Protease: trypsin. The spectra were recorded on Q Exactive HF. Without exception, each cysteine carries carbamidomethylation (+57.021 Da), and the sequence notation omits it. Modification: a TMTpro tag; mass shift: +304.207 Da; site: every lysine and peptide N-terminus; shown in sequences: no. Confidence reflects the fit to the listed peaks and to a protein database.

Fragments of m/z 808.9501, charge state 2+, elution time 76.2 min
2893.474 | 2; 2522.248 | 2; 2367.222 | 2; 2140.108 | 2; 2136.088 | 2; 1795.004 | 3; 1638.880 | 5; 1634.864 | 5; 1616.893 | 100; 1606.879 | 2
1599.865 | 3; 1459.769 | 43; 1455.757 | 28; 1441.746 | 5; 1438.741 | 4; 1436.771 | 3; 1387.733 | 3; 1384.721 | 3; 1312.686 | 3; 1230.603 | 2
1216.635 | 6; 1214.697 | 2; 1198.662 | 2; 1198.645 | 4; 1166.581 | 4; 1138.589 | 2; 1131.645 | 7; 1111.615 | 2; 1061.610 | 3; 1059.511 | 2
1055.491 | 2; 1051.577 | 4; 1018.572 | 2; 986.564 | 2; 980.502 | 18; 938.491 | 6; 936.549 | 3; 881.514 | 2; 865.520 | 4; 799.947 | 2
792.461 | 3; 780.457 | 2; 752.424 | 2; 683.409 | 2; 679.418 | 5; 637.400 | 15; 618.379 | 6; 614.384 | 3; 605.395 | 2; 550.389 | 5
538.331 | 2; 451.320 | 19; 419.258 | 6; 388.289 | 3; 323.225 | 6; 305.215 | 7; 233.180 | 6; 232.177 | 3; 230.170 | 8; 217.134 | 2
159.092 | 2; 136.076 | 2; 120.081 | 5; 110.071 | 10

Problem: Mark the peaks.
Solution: [(120.081, "F immonium"), (159.092, "W immonium"), (305.215, "cleaved tag"), (419.258, "b1"), (451.320, "y1"), (538.331, "a2"), (637.400, "y2"), (752.424, "y3"), (799.947, "precursor-H2O++"), (938.491, "y5"), (980.502, "b6"), (1051.577, "y6"), (1138.589, "a7"), (1166.581, "b7"), (1198.645, "y7"), (1616.893, "precursor")]

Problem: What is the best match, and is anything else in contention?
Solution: NFLEGDWK
Conf.: confident

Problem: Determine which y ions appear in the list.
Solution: y1, y2, y3, y5, y6 and y7.

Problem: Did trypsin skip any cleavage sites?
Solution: Zero missed sites.

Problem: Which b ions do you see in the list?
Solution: b1, b6 and b7.